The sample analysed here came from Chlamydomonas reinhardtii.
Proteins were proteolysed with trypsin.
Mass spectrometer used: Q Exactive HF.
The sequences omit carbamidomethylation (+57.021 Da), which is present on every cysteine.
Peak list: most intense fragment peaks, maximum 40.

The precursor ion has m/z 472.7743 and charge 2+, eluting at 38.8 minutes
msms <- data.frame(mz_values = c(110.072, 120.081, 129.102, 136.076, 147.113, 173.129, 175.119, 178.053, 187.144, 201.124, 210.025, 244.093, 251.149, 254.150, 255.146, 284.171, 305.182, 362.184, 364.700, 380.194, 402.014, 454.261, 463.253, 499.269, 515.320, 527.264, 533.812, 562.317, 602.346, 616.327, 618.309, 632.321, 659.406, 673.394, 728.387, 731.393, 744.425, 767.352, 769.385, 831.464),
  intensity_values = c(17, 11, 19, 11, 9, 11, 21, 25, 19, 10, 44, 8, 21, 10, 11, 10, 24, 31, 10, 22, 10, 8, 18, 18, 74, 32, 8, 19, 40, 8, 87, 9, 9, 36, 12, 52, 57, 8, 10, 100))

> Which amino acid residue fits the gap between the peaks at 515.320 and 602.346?
The gap amounts to 87.026; the matching residue is serine (S) at residue mass 87.032.

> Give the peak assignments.
147.11 = y1+, 305.18 = y3+, 515.32 = y5+, 602.35 = y6+, 673.39 = y7+, 744.43 = y8+, 831.46 = y9+, 201.12 = b2+, 129.10 = y1-H2O+, 254.15 = b3-H2O+, 173.13 = a2+

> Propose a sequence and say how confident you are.
LSAASPLTGK
Estimated confidence: very high

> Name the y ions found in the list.
y1, y3, y5, y6, y7, y8 and y9.